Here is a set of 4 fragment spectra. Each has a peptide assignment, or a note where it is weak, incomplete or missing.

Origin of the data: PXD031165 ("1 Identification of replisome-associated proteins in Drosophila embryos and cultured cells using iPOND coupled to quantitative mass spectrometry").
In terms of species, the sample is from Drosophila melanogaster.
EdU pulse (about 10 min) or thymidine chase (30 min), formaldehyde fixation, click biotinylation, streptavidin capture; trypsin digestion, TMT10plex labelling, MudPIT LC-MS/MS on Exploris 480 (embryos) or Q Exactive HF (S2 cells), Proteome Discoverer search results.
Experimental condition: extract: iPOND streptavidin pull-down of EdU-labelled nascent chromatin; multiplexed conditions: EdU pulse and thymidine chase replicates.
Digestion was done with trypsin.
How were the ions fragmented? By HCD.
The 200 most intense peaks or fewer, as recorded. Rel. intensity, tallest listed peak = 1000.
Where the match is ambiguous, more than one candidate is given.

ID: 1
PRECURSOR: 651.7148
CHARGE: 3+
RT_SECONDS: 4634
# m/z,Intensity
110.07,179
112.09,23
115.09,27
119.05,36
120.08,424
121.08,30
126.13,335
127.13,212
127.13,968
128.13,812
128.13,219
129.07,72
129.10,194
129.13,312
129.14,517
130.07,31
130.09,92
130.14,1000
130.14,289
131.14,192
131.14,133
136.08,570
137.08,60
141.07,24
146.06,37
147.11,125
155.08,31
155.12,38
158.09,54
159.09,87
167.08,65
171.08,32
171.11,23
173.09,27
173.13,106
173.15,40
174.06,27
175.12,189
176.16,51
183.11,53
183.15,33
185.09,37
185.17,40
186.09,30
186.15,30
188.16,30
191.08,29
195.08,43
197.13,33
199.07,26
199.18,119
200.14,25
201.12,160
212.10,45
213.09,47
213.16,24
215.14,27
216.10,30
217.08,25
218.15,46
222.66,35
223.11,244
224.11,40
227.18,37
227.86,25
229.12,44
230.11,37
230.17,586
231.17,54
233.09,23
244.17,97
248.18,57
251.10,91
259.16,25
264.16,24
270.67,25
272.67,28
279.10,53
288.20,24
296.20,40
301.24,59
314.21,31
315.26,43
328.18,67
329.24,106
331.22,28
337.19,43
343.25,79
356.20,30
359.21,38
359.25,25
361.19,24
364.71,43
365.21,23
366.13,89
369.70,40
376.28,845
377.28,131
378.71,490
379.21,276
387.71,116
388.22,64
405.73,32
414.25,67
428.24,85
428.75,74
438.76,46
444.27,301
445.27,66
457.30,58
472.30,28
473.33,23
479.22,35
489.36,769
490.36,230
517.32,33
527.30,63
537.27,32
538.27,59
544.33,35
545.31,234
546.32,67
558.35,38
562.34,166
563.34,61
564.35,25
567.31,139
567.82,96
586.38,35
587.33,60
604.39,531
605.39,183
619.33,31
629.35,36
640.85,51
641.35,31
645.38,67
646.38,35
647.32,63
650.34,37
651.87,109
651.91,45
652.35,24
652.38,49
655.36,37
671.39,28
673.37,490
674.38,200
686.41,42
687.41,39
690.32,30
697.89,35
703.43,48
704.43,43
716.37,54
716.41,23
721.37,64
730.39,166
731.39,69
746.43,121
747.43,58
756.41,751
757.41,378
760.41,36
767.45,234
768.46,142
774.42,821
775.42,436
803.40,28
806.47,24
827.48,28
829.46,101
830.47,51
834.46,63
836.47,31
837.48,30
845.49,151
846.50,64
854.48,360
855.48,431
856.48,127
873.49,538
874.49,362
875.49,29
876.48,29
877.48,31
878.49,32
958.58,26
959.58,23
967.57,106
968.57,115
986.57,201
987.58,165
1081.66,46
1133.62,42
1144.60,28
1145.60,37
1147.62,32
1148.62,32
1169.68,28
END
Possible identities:
1. (+229.16)-VQSERGWM(+15.99)K(+229.16)K(+229.16) at M+1 (40%)
2. another sequence or form (60%)
Labelled peaks:
  112.09 immonium R-NH3
  126.13 reporter ion
  127.13 reporter ion
  127.13 reporter ion
  128.13 reporter ion
  128.13 reporter ion
  129.13 reporter ion
  129.14 reporter ion
  130.14 reporter ion
  130.14 reporter ion
  131.14 reporter ion
  131.14 reporter ion
  159.09 immonium W
  230.17 intact tag
  231.17 intact tag+i
  301.24 a(1)
  329.24 b(1)
  359.25 y(1)-NH3
  376.28 y(1)
  377.28 y(1)+i
  457.30 b(2)
  527.30 b(3)-NH3
  544.33 b(3)
  562.34 y(5)(2+)
  645.38 precursor-H2O(3+)
  655.36 b(4)-H2O
  673.37 b(4)
  674.38 b(4)+i

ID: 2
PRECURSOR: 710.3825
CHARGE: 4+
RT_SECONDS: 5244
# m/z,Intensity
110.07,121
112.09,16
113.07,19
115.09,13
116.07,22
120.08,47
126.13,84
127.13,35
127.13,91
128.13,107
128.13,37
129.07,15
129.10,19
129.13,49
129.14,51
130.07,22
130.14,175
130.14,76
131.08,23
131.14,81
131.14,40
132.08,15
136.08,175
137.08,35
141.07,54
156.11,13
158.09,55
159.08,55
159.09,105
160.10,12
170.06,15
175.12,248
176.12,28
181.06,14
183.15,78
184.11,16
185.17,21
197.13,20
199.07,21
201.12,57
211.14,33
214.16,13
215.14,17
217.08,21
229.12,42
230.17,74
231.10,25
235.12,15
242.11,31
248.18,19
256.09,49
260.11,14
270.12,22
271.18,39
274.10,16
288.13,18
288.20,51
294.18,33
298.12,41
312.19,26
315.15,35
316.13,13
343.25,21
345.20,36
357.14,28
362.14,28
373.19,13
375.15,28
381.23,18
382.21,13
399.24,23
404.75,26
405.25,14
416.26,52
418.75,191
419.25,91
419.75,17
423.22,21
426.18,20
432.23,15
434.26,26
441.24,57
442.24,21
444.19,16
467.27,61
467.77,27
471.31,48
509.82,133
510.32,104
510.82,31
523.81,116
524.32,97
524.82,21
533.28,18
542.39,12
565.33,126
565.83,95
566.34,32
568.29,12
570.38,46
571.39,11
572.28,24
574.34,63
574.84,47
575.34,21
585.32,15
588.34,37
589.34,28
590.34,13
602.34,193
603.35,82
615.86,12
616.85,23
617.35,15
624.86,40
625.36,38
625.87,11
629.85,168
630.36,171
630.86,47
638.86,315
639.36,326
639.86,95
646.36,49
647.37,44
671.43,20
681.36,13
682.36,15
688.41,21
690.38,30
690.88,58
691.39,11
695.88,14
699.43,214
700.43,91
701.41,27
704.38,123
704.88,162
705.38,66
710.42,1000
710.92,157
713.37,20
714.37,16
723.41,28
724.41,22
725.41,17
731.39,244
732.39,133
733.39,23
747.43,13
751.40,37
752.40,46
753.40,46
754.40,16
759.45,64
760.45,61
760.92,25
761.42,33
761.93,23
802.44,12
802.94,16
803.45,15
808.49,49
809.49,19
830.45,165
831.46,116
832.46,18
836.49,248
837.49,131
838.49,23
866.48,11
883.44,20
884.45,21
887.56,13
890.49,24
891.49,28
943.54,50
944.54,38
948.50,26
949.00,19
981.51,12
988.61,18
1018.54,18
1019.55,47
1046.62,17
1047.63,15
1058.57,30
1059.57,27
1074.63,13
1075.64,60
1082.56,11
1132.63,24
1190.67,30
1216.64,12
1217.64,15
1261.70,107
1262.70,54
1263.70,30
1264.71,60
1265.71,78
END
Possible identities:
1. (+229.16)-LQVEHPITEMITGTDLVEWQIR at M+1 (99%)
Labelled peaks:
  110.07 immonium H
  112.09 immonium R-NH3
  126.13 reporter ion
  127.13 reporter ion
  127.13 reporter ion
  128.13 reporter ion
  128.13 reporter ion
  129.13 reporter ion
  129.14 reporter ion
  130.14 reporter ion
  130.14 reporter ion
  131.08 int TG-CO
  131.14 reporter ion
  131.14 reporter ion
  141.07 int TG-H2O
  158.09 y(1)-NH3
  159.08 int TG
  159.09 immonium W
  160.10 immonium W+i
  175.12 y(1)
  176.12 y(1)+i
  183.15 int PI-CO
  197.13 int IT-H2O
  199.07 int TD-H2O
  201.12 int VE-CO
  211.14 int PI
  215.14 int IT
  217.08 int TD
  229.12 int VE
  230.17 intact tag
  231.10 int TE
  235.12 int HP
  256.09 int GTD-H2O
  271.18 y(2)-NH3
  274.10 int GTD
  288.13 int EW-CO
  288.20 y(2)
  294.18 int PIT-H2O
  298.12 int EW-H2O
  312.19 int PIT
  315.15 int WQ
  316.13 int EW
  343.25 b(1)
  362.14 int TEM
  375.15 int TGTD
  399.24 y(3)-NH3
  416.26 y(3)
  418.75 b(5)(2+)
  419.25 b(5)(2+)+i
  419.75 b(5)(2+)+2i
  426.18 int EWQ-H2O
  441.24 int PITE
  442.24 int PITE+i
  444.19 int EWQ
  467.27 b(6)(2+)
  467.77 b(6)(2+)+i
  471.31 b(2)
  523.81 b(7)(2+)
  524.32 b(7)(2+)+i
  524.82 b(7)(2+)+2i
  542.39 a(3)
  565.33 b(8)-H2O(2+)
  565.83 b(8)-H2O(2+)+i
  566.34 b(8)-H2O(2+)+2i
  570.38 b(3)
  571.39 b(3)+i
  572.28 int PITEM
  574.34 b(8)(2+)
  574.84 b(8)(2+)+i
  575.34 b(8)(2+)+2i
  585.32 y(4)-NH3
  602.34 y(4)
  603.35 y(4)+i
  629.85 b(9)-H2O(2+)
  630.36 b(9)-H2O(2+)+i
  630.86 b(9)-H2O(2+)+2i
  638.86 b(9)(2+)
  639.36 b(9)(2+)+i
  639.86 b(9)(2+)+2i
  671.43 a(4)
  699.43 b(4)
  700.43 b(4)+i
  704.38 b(10)(2+)
  704.88 b(10)(2+)+i
  705.38 b(10)(2+)+2i
  713.37 y(5)-H2O
  714.37 y(5)-H2O+i
  731.39 y(5)
  732.39 y(5)+i
  733.39 y(5)+2i
  760.92 b(11)(2+)
  761.42 b(11)(2+)+i
  761.93 b(11)(2+)+2i
  802.44 b(12)-H2O(2+)
  802.94 b(12)-H2O(2+)+i
  803.45 b(12)-H2O(2+)+2i
  808.49 a(5)
  809.49 a(5)+i
  830.45 y(6)
  831.46 y(6)+i
  832.46 y(6)+2i
  836.49 b(5)
  837.49 b(5)+i
  838.49 b(5)+2i
  890.49 b(14)(2+)
  943.54 y(7)
  944.54 y(7)+i
  1046.62 b(7)
  1047.63 b(7)+i
  1058.57 y(8)
  1059.57 y(8)+i
  1216.64 y(10)
  1217.64 y(10)+i

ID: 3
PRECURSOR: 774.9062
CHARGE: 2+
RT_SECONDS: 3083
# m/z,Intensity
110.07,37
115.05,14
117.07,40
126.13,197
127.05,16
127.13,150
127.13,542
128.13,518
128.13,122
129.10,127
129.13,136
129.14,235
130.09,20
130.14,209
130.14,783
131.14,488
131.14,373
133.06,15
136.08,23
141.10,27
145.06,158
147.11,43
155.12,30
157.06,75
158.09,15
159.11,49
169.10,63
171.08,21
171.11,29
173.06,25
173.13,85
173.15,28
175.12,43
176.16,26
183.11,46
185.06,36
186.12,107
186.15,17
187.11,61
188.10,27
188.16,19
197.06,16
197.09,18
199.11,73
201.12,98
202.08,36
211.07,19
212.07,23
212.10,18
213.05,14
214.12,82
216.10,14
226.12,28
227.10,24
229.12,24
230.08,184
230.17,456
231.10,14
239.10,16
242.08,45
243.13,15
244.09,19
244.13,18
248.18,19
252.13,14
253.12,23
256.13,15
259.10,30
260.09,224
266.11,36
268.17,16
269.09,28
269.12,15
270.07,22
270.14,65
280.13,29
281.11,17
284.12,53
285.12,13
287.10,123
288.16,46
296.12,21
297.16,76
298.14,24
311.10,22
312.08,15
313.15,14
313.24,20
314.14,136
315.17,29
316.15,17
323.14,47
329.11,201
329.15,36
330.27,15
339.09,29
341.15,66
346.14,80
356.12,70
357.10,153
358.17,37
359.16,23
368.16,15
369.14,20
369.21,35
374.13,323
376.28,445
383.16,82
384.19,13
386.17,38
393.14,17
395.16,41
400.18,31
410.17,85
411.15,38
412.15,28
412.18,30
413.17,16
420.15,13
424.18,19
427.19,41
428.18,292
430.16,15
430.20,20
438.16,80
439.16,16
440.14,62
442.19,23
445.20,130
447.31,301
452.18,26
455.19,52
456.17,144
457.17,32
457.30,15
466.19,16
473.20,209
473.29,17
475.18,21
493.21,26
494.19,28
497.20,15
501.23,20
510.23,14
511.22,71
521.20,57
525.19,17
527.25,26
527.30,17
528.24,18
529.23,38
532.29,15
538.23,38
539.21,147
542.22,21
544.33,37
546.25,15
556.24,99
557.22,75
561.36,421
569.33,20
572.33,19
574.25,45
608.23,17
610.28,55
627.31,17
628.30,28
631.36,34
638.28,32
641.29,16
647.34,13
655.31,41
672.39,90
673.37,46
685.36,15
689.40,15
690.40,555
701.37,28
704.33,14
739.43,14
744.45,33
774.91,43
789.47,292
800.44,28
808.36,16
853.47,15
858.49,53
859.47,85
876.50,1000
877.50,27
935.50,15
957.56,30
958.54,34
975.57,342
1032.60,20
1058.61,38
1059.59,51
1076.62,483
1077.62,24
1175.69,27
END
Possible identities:
1. SGDNVTVSVENAK(+229.16) (99%)
Labelled peaks:
  117.07 a(2)
  126.13 reporter ion
  127.13 reporter ion
  127.13 reporter ion
  128.13 reporter ion
  128.13 reporter ion
  129.13 reporter ion
  129.14 reporter ion
  130.14 reporter ion
  130.14 reporter ion
  131.14 reporter ion
  131.14 reporter ion
  145.06 b(2)
  159.11 int VS-CO
  169.10 int VS-H2O
  173.06 int GD
  173.13 int VT-CO
  183.11 int VT-H2O
  186.12 int NV-CO
  187.11 int VS
  201.12 int VT
  202.08 int DN-CO
  214.12 int NV
  216.10 int EN-CO
  229.12 int VE
  230.08 int DN
  230.17 intact tag
  242.08 b(3)-H2O
  244.09 int EN
  260.09 b(3)
  270.14 int TVS-H2O
  287.10 int GDN
  288.16 int TVS
  297.16 int NVT-H2O
  298.14 int SVE-H2O
  315.17 int NVT
  316.15 int SVE
  329.15 int DNV
  346.14 a(4)
  356.12 b(4)-H2O
  357.10 b(4)-NH3
  374.13 b(4)
  376.28 y(1)
  386.17 int GDNV
  430.20 int DNVT
  445.20 a(5)
  447.31 y(2)
  455.19 b(5)-H2O
  456.17 b(5)-NH3
  473.20 b(5)
  544.33 y(3)-NH3
  546.25 a(6)
  556.24 b(6)-H2O
  557.22 b(6)-NH3
  561.36 y(3)
  574.25 b(6)
  655.31 b(7)-H2O
  672.39 y(4)-H2O
  673.37 y(4)-NH3
  690.40 y(4)
  774.91 precursor(2+)
  789.47 y(5)
  858.49 y(6)-H2O
  859.47 y(6)-NH3
  876.50 y(6)
  877.50 y(6)+i
  957.56 y(7)-H2O
  958.54 y(7)-NH3
  975.57 y(7)
  1058.61 y(8)-H2O
  1059.59 y(8)-NH3
  1076.62 y(8)
  1077.62 y(8)+i
  1175.69 y(9)

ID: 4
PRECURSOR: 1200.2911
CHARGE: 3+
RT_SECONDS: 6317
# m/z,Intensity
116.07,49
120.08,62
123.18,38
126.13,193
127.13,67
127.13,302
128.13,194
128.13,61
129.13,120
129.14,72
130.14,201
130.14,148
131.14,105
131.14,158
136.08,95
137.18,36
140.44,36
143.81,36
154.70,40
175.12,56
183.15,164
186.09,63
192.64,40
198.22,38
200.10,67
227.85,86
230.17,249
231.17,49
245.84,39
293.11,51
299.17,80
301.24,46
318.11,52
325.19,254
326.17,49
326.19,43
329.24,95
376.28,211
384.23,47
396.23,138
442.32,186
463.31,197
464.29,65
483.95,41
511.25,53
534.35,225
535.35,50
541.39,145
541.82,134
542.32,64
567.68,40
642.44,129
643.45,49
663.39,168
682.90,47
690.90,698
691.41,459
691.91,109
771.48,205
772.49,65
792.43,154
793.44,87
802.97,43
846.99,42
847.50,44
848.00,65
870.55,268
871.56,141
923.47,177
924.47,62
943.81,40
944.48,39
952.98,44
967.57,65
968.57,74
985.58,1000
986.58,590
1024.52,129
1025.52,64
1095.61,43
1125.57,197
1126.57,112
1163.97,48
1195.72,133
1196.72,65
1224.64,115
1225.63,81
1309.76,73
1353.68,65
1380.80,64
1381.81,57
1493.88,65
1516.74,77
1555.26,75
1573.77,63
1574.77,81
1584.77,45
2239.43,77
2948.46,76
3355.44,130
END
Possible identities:
1. (+229.16)-VIVTEVDPINALQAAMEGYEVTTMEEASK(+229.16) at M+2 (99%)
Labelled peaks:
  126.13 reporter ion
  127.13 reporter ion
  127.13 reporter ion
  128.13 reporter ion
  128.13 reporter ion
  129.13 reporter ion
  129.14 reporter ion
  130.14 reporter ion
  130.14 reporter ion
  131.14 reporter ion
  131.14 reporter ion
  136.08 immonium Y
  186.09 int NA
  200.10 int QA
  230.17 intact tag
  231.17 intact tag+i
  293.11 int YE
  299.17 int INA
  301.24 a(1)
  318.11 int MEG
  325.19 int PIN
  326.17 int DPI
  326.19 int PIN+i
  329.24 b(1)
  376.28 y(1)
  384.23 int ALQA
  396.23 int PINA
  442.32 b(2)
  463.31 y(2)
  534.35 y(3)
  535.35 y(3)+i
  541.39 b(3)
  642.44 b(4)
  643.45 b(4)+i
  663.39 y(4)
  771.48 b(5)
  772.49 b(5)+i
  792.43 y(5)
  793.44 y(5)+i
  870.55 b(6)
  871.56 b(6)+i
  923.47 y(6)
  924.47 y(6)+i
  967.57 b(7)-H2O
  968.57 b(7)-H2O+i
  985.58 b(7)
  986.58 b(7)+i
  1024.52 y(7)
  1025.52 y(7)+i
  1125.57 y(8)
  1126.57 y(8)+i
  1195.72 b(9)
  1196.72 b(9)+i
  1224.64 y(9)
  1225.63 y(9)+i
  1309.76 b(10)
  1353.68 y(10)
  1380.80 b(11)
  1381.81 b(11)+i
  1493.88 b(12)
  1516.74 y(11)
  1573.77 y(12)
  1574.77 y(12)+i